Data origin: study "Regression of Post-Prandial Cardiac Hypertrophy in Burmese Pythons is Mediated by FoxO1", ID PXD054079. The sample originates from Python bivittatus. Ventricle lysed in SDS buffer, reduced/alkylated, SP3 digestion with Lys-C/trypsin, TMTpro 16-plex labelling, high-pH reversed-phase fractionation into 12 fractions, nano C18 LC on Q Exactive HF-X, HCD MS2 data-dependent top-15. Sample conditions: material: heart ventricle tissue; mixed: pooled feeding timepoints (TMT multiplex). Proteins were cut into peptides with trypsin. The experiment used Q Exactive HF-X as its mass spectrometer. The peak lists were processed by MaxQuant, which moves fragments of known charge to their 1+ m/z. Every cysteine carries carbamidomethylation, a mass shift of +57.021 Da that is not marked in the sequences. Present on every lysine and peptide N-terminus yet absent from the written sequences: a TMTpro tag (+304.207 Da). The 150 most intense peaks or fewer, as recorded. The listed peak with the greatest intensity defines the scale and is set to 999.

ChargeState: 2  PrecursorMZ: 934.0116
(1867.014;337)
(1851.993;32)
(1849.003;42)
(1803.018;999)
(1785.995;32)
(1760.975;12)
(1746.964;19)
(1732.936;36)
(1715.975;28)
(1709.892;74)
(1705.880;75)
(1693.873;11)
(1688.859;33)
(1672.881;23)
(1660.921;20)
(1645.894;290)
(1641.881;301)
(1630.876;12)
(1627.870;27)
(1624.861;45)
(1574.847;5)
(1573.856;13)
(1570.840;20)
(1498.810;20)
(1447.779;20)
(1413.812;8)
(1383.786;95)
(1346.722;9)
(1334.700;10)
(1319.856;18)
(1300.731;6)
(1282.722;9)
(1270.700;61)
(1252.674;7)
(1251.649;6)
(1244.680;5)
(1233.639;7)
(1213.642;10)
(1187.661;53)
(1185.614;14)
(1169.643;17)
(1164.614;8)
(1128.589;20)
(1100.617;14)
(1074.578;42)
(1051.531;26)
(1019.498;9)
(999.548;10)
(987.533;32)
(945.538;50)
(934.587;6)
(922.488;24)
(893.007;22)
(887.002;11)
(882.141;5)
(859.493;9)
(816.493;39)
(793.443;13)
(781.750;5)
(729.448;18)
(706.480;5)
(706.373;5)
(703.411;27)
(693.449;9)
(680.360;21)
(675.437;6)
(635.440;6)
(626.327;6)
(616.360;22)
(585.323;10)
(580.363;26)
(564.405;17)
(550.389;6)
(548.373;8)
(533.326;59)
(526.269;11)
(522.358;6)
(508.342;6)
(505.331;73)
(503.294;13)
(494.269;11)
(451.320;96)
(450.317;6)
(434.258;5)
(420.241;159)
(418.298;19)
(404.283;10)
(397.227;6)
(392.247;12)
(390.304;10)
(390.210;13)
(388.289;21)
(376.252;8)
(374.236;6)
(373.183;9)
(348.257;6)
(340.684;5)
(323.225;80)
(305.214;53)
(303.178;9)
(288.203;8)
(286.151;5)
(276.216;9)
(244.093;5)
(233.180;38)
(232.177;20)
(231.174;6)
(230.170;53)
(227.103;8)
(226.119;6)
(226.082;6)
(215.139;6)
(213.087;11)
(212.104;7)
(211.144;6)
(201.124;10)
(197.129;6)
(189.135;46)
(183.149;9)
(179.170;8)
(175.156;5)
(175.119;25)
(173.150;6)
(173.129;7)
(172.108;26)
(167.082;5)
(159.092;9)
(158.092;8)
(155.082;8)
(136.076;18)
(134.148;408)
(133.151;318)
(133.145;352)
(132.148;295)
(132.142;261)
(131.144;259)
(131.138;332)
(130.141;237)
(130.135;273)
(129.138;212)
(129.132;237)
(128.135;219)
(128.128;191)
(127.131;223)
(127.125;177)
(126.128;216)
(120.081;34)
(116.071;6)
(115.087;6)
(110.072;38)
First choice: DIM[+15.9949]LEELSLLSNR[+14.0157] (high, 90%)
Mods: oxidation on M3 and methylation on R13
Error: -0.4 ppm
Intensity explained: 64%
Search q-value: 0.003
Protein: Myozenin-2 (MYOZ2, A0A9F2R268)
Protein positions: 41-53
Taxon: Python bivittatus
Precursor neutral mass: 1866.009 Da
Order taken from the database: none
Matched peaks:
134.148: tag reporter
133.145: tag reporter
1867.014: precursor
131.138: tag reporter
133.151: tag reporter
132.148: tag reporter
130.135: tag reporter
132.142: tag reporter
131.144: tag reporter
130.141: tag reporter
129.132: tag reporter
127.131: tag reporter
128.135: tag reporter
126.128: tag reporter
129.138: tag reporter
128.128: tag reporter
127.125: tag reporter
420.241: b1
1383.786: y12-CH4SO
505.331: a2
1270.700: y11-CH4SO
533.326: b2
1187.661: y10
305.214: cleaved tag
945.538: y8
189.135: y1
1074.578: y9
816.493: y7
987.533: b6-CH4SO
703.411: y6
1051.531: b6
172.108: y1-NH3
922.488: b5
616.360: b3-CH4SO
680.360: b3
1447.779: y12
729.448: b4-CH4SO
1169.643: y10-H2O
1100.617: b7-CH4SO
793.443: b4
390.210: y3
503.294: y4
392.247: a1
1334.700: y11
1346.722: b9-H2O
373.183: y3-NH3
303.178: y2
1164.614: b7
1413.812: b10-CH4SO
1233.639: b8-H2O
1251.649: b8
1300.731: b9-CH4SO
286.151: y2-NH3